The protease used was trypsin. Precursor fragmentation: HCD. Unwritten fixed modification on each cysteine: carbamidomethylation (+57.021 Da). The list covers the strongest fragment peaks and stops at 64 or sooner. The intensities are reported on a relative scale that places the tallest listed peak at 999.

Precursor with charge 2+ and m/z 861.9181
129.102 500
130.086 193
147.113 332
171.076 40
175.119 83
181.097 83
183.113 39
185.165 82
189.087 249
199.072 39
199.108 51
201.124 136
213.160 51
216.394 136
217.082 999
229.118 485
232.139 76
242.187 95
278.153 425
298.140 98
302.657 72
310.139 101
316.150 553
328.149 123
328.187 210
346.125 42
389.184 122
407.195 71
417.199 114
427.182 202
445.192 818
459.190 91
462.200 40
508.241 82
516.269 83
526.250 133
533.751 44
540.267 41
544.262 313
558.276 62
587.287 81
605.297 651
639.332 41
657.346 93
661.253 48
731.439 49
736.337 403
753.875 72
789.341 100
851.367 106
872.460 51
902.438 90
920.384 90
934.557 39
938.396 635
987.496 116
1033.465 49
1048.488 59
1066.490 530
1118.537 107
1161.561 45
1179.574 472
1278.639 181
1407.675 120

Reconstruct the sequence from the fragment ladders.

Precursor at m/z 861.9181 and 2+, hence neutral mass 1721.822 Da.

The y-ion series, read from the C-terminus, with a start of 19.018 (water plus a proton):
y1 147.113: +128.095 = K
y2 278.153: +131.040 = M
y3 407.195: +129.042 = E
y4 508.241: +101.046 = T
y5 605.297: +97.056 = P
y6 736.337: +131.040 = M
y7 851.367: +115.030 = D
y8 938.396: +87.029 = S
y9 1066.490: +128.094 = K
y10 1179.574: +113.084 = L/I
y11 1278.639: +99.065 = V
y12 1407.675: +129.036 = E
MH+ - last y ion: 315.15 = residues left unassigned

Beginning at a proton (1.007), read the b ions from the N-terminus:
b2 217.082: +216.075 = possibly D + T, or E + S (order not shown)
b3 316.150: +99.068 = V
b4 445.192: +129.042 = E
b5 544.262: +99.070 = V
b6 657.346: +113.084 = L/I
b? 987.496: +330.150 = residues left unassigned
b? 1118.537: +131.041 = M

Reading, N- to C-terminus: [216.075 Da]VEVLKSDMPTEMK (unresolved stretches are given as masses). L is written for L/I.

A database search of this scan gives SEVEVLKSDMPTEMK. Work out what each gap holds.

216.075 = SE (calculated 216.075)
The whole peptide comes to 1721.822 Da, against 1721.822 measured.

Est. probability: 99%
Assignments: 217.082 [b2]; 445.192 [b4]; 605.297 [y5]; 938.396 [y8]; 316.150 [b3]; 1066.490 [y9]; 129.102 [y1-H2O]; 229.118 [internal EV]; 1179.574 [y10]; 278.153 [y2]; 736.337 [y6]; 147.113 [y1]; 544.262 [b5]; 189.087 [a2]; 328.187 [internal VEV]; 427.182 [b4-H2O]; 130.086 [y1-NH3]; 1278.639 [y11]; 201.124 [internal EV-CO]; 526.250 [b5-H2O]; 328.149 [internal PTE]; 389.184 [y3-H2O]; 1407.675 [y12]; 987.496 [b9]; 417.199 [a4]; 1118.537 [b10]; 851.367 [y7]; 310.139 [internal PTE-H2O]; 298.140 [b3-H2O]; 242.187 [internal LK]; 657.346 [b6]; 459.190 [internal MPTE]; 920.384 [y8-H2O]; 181.097 [internal PT-H2O]; 516.269 [a5]; 185.165 [internal VL-CO]; 508.241 [y4]; 587.287 [y5-H2O]; 753.875 [y13++]; 407.195 [y3]; 1048.488 [y9-H2O]; 199.108 [internal PT]; 213.160 [internal VL]; 1161.561 [y10-H2O]; 533.751 [y9++]; 639.332 [b6-H2O]; 462.200 [internal KSDM]; 199.072 [b2-H2O]